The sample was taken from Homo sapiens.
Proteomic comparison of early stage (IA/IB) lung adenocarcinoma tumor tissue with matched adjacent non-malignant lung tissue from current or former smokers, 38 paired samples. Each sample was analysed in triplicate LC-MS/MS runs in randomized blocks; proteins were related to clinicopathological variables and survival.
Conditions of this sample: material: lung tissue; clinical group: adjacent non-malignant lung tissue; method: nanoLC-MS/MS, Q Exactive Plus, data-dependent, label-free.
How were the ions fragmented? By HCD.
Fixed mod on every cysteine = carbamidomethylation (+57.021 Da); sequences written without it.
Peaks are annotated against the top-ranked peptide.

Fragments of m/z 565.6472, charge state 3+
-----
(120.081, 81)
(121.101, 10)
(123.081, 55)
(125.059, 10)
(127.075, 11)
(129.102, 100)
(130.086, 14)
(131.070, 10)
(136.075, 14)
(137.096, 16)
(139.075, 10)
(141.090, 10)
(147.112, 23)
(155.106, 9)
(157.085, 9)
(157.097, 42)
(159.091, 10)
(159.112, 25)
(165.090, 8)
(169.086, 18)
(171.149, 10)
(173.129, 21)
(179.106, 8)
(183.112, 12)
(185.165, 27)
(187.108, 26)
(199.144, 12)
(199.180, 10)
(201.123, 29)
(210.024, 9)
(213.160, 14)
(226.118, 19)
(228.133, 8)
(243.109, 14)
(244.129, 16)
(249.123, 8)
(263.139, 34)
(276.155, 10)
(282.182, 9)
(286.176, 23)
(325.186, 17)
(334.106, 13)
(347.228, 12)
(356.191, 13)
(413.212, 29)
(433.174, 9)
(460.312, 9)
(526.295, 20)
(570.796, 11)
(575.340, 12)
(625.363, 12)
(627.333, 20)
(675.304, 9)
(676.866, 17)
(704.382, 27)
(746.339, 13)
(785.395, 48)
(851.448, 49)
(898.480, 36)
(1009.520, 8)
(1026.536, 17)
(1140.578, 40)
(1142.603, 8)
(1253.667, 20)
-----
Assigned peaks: a1 at 129.102 | y1-NH3 at 130.086 | y1 at 147.112 | b1 at 157.097 | SV-CO internal at 159.112 | VV-CO internal at 171.149 | VL-CO internal at 185.165 | SV internal at 187.108 | VV internal at 199.144 | VL internal at 213.160 | b2-H2O at 226.118 | LN internal at 228.133 | NQ internal at 243.109 | b2 at 244.129 | y2 at 276.155 | SVV internal at 286.176 | b3-H2O at 325.186 | LNQ internal at 356.191 | y3 at 413.212 | y4 at 526.295 | y9++ at 570.796 | y5 at 625.363 | y10++ at 627.333 | y11++ at 676.866 | y6 at 785.395 | y7 at 898.480 | y8-NH3 at 1009.520 | y8 at 1026.536 | y9 at 1140.578 | y10 at 1253.667
Proposed sequence: [Carbamyl]-LSVVLNQLCVLHEK (0.99)
Modified residues: carbamylation on the N-terminus | Molecular formula: C74H127N21O22S | Mass error: +0.7 ppm | Intensity explained: 54% | Source protein: Albumin (ALB, P02768) | Protein's organism: Homo sapiens | Measured neutral mass: 1693.920 Da